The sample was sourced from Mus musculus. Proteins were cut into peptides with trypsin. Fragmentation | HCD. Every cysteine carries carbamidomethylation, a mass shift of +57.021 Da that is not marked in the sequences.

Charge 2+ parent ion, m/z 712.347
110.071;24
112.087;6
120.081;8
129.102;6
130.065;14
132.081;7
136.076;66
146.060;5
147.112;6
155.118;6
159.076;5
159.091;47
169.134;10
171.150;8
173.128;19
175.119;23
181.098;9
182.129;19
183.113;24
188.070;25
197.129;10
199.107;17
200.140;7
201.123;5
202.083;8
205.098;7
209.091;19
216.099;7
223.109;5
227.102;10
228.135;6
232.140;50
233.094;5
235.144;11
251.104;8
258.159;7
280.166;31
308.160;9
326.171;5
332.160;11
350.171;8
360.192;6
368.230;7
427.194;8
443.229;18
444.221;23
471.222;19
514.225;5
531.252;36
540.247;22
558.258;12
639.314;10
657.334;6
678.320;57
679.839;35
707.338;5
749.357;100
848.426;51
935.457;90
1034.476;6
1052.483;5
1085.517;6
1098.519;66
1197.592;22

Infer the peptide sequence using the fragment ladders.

Neutral mass 1422.679 Da (precursor m/z 712.347, 2+).

The y series is read from the C-terminus and starts from water plus a proton (19.018):
y1 175.119: +156.101 = R
y2 232.140: +57.021 = G
y4 444.221: +212.081 = a gap, perhaps D + P
y5 531.252: +87.031 = S
y6 678.320: +147.068 = F
y7 749.357: +71.037 = A
y8 848.426: +99.069 = V
y9 935.457: +87.031 = S
y10 1098.519: +163.062 = Y
y11 1197.592: +99.073 = V
Interval from the last y ion to the full peptide (MH+): 226.09 = a gap, perhaps E + P

b ions read from the N-terminal end; the starting point is a proton (1.007):
b2 227.102: +226.095 = a gap, perhaps E + P
b3 326.171: +99.069 = V

The steps fix (226.095 Da)VYSVAFS(212.081 Da)GR, where a mass stands for residues that they leave open.

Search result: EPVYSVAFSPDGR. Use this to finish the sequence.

226.095: EP, 226.095 by calculation
212.081: PD, 212.080 by calculation
Its calculated mass is 1422.678 Da, and the precursor gives 1422.679.

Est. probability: 99%
Interpreted peaks:
- y1, 175.119
- y2, 232.140
- y4, 444.221
- y5, 531.252
- y6, 678.320
- y7, 749.357
- y8, 848.426
- y9, 935.457
- y10, 1098.519
- y11, 1197.592
- b2, 227.102
- b3, 326.171
- y4-NH3, 427.194
- y5-NH3, 514.225
- y12-NH3++, 639.314
- b2-H2O, 209.091
- b3-H2O, 308.160
- b4-H2O, 471.222
- b5-H2O, 558.258
- a2, 199.107
- internal PV-CO, 169.134
- internal PV, 197.129
- internal YS-CO, 223.109
- internal YS-H2O, 233.094
- internal YS, 251.104
- internal FSP, 332.160
- internal VYS, 350.171
- internal PVY, 360.192
- R-NH3 immonium, 112.087
- F immonium, 120.081
- Y immonium, 136.076